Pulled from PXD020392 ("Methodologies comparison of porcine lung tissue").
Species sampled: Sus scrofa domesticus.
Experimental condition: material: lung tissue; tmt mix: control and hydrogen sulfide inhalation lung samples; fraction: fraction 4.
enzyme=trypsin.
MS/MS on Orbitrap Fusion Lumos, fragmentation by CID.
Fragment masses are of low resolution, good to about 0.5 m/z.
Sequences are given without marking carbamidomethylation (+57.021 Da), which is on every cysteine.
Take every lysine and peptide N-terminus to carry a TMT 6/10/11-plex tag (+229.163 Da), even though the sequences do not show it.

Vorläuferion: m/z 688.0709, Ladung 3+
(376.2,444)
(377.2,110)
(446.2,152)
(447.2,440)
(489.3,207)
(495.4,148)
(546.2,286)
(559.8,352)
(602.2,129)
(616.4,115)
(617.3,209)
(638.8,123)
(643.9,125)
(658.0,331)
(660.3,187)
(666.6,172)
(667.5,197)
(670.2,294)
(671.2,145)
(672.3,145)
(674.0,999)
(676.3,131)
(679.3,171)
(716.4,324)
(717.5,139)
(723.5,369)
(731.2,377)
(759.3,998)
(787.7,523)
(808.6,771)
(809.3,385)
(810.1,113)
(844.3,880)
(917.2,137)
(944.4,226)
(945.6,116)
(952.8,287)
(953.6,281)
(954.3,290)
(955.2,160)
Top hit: TDKGEELDNLIK
Conf.: 99%
Monoisotopic mass: 2061.1926 Da
Share of listed intensity explained: 47%
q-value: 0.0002
Peak identities: 376.2 y1+ | 377.2 y1+ iso1 | 446.2 b2+ | 489.3 y2+ | 495.4 b5++ | 559.8 b6++ | 602.2 y3+ or y8++ | 616.4 b7++ | 674.0 b8++ | 716.4 y4+ | 717.5 y4+ iso1 | 731.2 b9++ | 787.7 b10++ | 809.3 y10++ | 844.3 b11++ | 944.4 y6+ | 945.6 y6+ iso1